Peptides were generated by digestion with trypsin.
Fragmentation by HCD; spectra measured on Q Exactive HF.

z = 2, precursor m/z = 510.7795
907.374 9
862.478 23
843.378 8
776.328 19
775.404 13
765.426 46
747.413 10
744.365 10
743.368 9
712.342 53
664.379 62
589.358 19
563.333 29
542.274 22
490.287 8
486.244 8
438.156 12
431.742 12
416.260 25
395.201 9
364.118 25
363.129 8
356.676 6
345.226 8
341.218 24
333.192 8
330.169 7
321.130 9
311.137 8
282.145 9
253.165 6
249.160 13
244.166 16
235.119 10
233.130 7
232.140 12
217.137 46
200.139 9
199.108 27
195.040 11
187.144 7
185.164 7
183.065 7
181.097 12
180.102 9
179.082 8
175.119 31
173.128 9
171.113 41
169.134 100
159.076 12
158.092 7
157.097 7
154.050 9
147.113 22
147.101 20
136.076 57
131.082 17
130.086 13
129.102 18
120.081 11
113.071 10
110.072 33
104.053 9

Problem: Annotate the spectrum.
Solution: {"Imm-F": 120.081, "a2": 131.082, "y1-NH3": 158.092, "b2": 159.076, "y1": 175.119, "y2": 232.140, "y3": 345.226, "y4": 416.260, "y8^2": 431.742, "y5": 563.333, "y6": 664.379, "y7-H2O": 747.413, "y7": 765.426, "y8": 862.478}

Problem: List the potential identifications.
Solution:
1. ASPTTFALGR, probability 99%

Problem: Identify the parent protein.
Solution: Uncharacterized protein (CHLRE_03g176600v5, A0A2K3DXH3), residues 353 to 362.

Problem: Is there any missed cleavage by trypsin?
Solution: No missed cleavages.

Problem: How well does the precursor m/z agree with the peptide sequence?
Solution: Calculated m/z: 510.7773; error: +4.4 ppm.

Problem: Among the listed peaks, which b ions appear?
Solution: b2.